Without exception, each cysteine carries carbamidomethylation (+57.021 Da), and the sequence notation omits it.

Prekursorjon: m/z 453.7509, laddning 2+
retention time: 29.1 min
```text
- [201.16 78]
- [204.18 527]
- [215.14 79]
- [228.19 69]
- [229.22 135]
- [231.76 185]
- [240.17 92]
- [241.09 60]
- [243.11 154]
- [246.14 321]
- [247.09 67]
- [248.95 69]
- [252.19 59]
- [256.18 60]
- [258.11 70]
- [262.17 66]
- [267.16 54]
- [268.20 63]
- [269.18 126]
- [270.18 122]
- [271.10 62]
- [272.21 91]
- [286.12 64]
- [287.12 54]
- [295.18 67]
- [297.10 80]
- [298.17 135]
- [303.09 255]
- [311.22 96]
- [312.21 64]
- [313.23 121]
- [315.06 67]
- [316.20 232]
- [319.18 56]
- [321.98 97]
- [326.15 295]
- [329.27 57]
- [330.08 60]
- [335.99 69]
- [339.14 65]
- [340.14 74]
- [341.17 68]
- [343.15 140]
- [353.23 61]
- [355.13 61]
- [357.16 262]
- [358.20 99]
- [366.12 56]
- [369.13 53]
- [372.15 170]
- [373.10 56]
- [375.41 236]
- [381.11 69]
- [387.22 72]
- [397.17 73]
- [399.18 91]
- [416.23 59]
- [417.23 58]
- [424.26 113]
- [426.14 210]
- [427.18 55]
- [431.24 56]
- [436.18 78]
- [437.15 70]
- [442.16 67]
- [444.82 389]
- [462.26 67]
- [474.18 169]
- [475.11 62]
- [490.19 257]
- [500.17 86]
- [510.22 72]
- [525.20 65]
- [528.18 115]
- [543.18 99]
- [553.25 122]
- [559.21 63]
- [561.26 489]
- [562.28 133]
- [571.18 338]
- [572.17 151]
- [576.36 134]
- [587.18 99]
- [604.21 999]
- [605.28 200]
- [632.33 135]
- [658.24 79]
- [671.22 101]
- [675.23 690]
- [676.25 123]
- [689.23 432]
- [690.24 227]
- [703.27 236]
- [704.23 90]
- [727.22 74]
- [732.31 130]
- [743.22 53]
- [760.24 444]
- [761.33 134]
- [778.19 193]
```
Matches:
* RWFNVGK, probability 95%
Modifications: none | Chemical formula: C43H63N13O9 | Monoisotopic mass: 905.4872 Da | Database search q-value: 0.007 | Protein match: Ribosome maturation factor RimM (rimM, O31740) | Observed mass: 905.487 Da | Order not shown by the fragments: R1-W2
Explained peaks: 204.18 is y2, 286.12 is y3-17, 303.09 is y3, 315.06 is a2, 326.15 is b2-17, 343.15 is b2, 444.82 is prec-18^2+, 462.26 is a3, 490.19 is b3, 587.18 is b4-17, 604.21 is b4, 605.28 is b4 13C, 703.27 is b5, 704.23 is b5 13C, 732.31 is a6 or y6-18, 760.24 is b6, 761.33 is b6 13C

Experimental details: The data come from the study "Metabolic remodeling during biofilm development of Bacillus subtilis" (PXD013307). The sample material stems from Bacillus subtilis subsp. subtilis NCIB 3610 = ATCC 6051 = DSM 10. Enzyme used for proteolysis: trypsin. These are HCD spectra. Fragment m/z values are accurate only to about 0.5.